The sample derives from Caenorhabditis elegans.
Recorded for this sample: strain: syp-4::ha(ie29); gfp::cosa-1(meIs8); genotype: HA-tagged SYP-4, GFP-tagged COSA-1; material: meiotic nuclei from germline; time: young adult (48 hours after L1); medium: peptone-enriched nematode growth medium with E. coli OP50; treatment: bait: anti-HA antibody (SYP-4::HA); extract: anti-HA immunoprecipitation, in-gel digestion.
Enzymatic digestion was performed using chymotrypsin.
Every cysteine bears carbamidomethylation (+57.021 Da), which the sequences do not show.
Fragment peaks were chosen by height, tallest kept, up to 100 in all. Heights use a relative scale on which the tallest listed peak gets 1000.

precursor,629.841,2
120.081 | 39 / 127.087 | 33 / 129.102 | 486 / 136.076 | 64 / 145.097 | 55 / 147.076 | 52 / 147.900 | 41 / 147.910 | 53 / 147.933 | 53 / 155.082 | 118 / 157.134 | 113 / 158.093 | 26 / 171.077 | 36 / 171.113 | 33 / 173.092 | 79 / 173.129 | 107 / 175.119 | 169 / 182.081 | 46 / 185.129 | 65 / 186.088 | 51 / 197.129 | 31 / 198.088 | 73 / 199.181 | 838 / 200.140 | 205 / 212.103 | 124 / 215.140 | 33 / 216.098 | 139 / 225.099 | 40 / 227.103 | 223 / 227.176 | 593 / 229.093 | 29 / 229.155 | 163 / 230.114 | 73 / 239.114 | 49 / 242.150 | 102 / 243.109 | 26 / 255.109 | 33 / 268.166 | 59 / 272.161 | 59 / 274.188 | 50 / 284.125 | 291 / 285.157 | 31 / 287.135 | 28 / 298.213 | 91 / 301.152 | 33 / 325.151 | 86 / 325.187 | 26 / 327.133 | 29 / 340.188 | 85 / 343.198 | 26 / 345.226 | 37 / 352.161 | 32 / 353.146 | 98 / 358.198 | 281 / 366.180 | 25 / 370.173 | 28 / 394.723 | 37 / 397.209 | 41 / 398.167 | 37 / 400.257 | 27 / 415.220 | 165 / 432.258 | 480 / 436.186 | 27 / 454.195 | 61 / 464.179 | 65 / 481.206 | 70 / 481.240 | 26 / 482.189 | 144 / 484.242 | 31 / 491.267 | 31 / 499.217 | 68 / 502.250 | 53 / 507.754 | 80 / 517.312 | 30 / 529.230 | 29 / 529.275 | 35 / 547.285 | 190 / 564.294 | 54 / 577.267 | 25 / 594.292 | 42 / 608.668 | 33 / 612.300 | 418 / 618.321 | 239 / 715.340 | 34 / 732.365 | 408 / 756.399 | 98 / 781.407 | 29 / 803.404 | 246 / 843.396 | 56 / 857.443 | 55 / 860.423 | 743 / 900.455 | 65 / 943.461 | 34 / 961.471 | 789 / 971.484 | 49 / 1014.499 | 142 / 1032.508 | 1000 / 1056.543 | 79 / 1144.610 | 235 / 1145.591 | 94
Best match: LLATGANADSAVR (99%)
Mods: none | Molecular formula: C52H91N17O19 | Theoretical neutral mass: 1257.6677 Da | Intensity explained: 58% | Cleavages seen: 12 of 12 | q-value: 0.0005 | Protein: Peptidase M16 N-terminal domain-containing protein (ucr-2.3, Q9TZ33) | Protein's organism: Caenorhabditis elegans | Observed mass: 1257.667 Da | Specificity: one end was not made by the enzyme | Order not shown by the fragments: none
Marked peaks: 145.10 int. AT-CO | 155.08 int. AT-H2O | 157.13 int. LA-CO | 158.09 y1-NH3 | 171.11 int. AV | 173.09 int. AT | 175.12 y1 | 185.13 int. LA | 186.09 int. AN | 199.18 a2 | 212.10 int. ATG-H2O | 227.18 b2 | 230.11 int. ATG | 243.11 int. GAN | 274.19 y2 | 298.21 b3 | 301.15 y6-NH3²⁺ | 343.20 int. LATG | 345.23 y3 | 432.26 y4 | 481.24 y10²⁺ | 507.75 y11-H2O²⁺ | 529.28 y5-H2O | 547.29 y5 | 564.29 y12-H2O²⁺ | 618.32 y6 | 715.34 y7-NH3 | 732.37 y7 | 803.40 y8 | 843.40 y9-NH3 | 860.42 y9 | 943.46 y10-H2O | 961.47 y10 | 1014.50 y11-H2O | 1032.51 y11 | 1145.59 y12